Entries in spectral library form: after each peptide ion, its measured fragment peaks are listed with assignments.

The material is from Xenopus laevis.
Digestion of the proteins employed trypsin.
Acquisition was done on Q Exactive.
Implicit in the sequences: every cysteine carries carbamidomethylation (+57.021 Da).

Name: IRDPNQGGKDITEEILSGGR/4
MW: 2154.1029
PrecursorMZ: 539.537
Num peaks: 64
157.134 4
158.092 23 y1-NH3+
159.092 12
160.043 5
169.097 4
170.060 4
172.108 4
173.128 4 LS-CO internal
175.119 47 y1+
177.102 5
178.052 8
181.060 4
183.150 4
186.087 20 QG internal
187.108 5
195.114 3
197.128 4
199.180 4
201.123 13 LS internal
205.097 3
210.025 6
211.145 4
212.103 3 PN internal
213.087 4 DP internal
215.115 5 y2-NH3+
221.128 11
226.118 4
227.103 4
231.096 4 TE internal
239.114 4
241.082 4
252.035 4
253.093 5
253.167 15 b2-NH3+
254.162 4
265.117 3
270.193 9 b2+
272.136 11 y3-NH3+
278.153 4
289.162 26 y3+
341.156 4
359.169 10 y4-NH3+
368.195 3 b3-NH3+
369.186 9 RDP internal
376.194 100 y4+
385.220 31 b3+
426.209 13
446.242 19
471.266 4 y5-H2O+
489.277 61 y5+
511.297 11
533.282 4
596.313 13 b5+
602.363 11 y6+
631.359 4
676.286 8
724.368 13 b6+
781.396 4 b7+
820.434 11
821.420 4
838.418 5 b8+
855.446 10
966.515 3 b9+
1081.538 5 b10+
Assignment confidence: confident, 99%